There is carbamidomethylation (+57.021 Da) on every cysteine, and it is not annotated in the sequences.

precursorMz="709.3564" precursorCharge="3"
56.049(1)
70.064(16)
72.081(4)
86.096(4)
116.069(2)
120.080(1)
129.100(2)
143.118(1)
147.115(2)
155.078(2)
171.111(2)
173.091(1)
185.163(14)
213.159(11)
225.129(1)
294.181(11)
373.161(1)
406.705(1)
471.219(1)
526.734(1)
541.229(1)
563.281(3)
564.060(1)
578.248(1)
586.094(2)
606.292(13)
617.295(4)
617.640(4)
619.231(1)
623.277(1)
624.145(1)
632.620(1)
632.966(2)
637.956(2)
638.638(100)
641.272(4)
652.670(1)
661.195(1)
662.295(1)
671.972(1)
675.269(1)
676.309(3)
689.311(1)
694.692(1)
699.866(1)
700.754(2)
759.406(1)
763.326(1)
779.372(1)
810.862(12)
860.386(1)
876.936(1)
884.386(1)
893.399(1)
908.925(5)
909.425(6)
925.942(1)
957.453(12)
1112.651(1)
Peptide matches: none found
Measured neutral mass: 2125.047 Da

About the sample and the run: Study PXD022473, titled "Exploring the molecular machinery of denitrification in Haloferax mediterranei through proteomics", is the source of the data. Species sampled: Haloferax mediterranei ATCC 33500. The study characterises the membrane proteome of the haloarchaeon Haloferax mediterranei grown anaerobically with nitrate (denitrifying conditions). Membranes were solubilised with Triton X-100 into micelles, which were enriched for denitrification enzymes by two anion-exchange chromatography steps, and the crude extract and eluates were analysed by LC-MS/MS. Sample details: strain: R-4 (ATCC 33500); material: membrane fraction (detergent micelles); genotype: wild type; treatment: anaerobic with 50 mM nitrate (denitrifying); time: 6 days anaerobic incubation; medium: 20% salt water with 0.5% yeast extract; extract: Triton X-100 solubilised membrane proteins; method: reversed-phase peptide LC, positive ESI QTOF, Auto MS/MS. Digestion enzyme: trypsin. For these spectra the fragmentation method was CID.